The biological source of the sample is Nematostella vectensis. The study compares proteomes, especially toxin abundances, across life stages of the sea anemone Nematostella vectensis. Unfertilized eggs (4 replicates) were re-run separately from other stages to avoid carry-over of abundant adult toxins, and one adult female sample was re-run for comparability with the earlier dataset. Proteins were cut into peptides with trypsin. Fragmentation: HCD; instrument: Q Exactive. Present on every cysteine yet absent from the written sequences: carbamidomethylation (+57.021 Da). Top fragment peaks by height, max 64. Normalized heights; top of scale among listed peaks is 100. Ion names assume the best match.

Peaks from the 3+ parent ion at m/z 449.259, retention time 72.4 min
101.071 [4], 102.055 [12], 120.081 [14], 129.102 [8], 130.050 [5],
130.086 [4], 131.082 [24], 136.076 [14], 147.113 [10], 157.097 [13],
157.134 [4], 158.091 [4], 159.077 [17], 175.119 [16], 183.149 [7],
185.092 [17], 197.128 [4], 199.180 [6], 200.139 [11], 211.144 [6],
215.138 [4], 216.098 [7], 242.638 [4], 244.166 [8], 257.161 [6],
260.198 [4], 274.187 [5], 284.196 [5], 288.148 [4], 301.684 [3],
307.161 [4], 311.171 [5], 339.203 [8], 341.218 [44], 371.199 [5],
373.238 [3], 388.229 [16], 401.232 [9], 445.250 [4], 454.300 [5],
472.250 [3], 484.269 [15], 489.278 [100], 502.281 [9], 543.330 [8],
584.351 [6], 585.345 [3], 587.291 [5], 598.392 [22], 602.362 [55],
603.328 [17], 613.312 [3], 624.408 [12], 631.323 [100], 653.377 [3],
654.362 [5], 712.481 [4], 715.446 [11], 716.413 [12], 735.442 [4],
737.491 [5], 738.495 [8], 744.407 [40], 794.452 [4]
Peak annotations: 175.12 y1+ +R; 274.19 y2+ +V; 388.23 y3+ +N; 489.28 y4+ +T; 602.36 y5+ +I; 301.68 y5++; 715.45 y6+ +I; 288.15 b2+ +RM; 401.23 b3+ +I; 502.28 b4+ +T; 631.32 b5+ +E; 744.41 b6+ +I; 158.09 y1-NH3+; 257.16 y2-NH3+; 371.20 y3-NH3+; 472.25 y4-NH3+; 584.35 y5-H2O+; 484.27 b4-H2O+; 242.64 b4-H2O++; 613.31 b5-H2O+; 307.16 b5-H2O++; 373.24 a3+; 603.33 a5+; 716.41 a6+; 197.13 internal-IT-H2O; 215.14 internal-IT; 216.10 internal-TN; 102.06 immonium E
Proposed sequence: RMITEIITNVR
Estimated confidence: confident
Next best: none
Mods: none; Molecular formula: C57H104N18O17S; Matched intensity: 59%; Backbone bonds with an ion: 9 of 10; Source protein: Vitellogenin (NEMVEDRAFT_v1g205229, A7S177); Location: 403-413; Precursor neutral mass: 1344.755 Da; Termini: one end was not made by the enzyme